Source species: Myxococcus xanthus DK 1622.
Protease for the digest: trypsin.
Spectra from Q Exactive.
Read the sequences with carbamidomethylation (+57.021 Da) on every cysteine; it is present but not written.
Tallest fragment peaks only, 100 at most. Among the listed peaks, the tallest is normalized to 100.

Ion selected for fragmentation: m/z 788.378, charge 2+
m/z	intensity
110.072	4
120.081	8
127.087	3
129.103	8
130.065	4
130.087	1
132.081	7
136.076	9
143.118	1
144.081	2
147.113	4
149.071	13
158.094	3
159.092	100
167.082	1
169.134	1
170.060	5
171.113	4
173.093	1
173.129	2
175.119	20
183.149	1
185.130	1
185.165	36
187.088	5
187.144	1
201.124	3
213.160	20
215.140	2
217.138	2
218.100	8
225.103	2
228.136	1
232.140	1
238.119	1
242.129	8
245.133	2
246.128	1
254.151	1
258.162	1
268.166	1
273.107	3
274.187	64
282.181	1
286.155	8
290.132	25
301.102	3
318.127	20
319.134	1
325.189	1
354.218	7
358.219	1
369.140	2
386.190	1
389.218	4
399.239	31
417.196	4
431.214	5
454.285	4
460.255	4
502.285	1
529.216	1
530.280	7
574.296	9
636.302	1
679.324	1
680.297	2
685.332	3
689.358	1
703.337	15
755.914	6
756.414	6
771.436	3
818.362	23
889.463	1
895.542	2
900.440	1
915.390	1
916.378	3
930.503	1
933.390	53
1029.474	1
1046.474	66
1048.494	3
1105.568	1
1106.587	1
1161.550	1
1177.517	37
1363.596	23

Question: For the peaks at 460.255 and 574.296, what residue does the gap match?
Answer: Difference 114.041, in line with asparagine (N) (residue mass 114.043).

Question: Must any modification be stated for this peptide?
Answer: No, none to report.

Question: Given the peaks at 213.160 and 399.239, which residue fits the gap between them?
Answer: The separation is 186.079, consistent with tryptophan (W) at residue mass 186.079.

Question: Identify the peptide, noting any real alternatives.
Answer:
#1 LVWMLDDENADVR | 0.99

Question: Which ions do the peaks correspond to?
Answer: y1+ at 175.119 | y2+ at 274.187 | y3+ at 389.218 | y4+ at 460.255 | y5+ at 574.296 | y6+ at 703.337 | y7+ at 818.362 | y8+ at 933.390 | y9+ at 1046.474 | y10+ at 1177.517 | y11+ at 1363.596 | b2+ at 213.160 | b3+ at 399.239 | b4+ at 530.280 | y1-NH3+ at 158.094 | y6-H2O+ at 685.332 | a2+ at 185.165 | a4+ at 502.285 | ML-CO internal at 217.138 | ML internal at 245.133 | VW-CO internal at 258.162 | VW internal at 286.155 | WM-CO internal at 290.132 | WM internal at 318.127 | VWM internal at 417.196 | WML internal at 431.214 | W immonium at 159.092

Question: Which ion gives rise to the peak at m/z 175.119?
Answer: mz=175.119; ion=y1+; description=the last residue (R), charge 1+

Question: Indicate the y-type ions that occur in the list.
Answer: y1, y2, y3, y4, y5, y6, y7, y8, y9, y10 and y11.

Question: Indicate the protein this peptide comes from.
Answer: WD domain G-beta repeat/PBS lyase HEAT-like repeat protein (MXAN_0142, Q1DFZ8), residues 680 to 692.

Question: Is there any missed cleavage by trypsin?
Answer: There are none.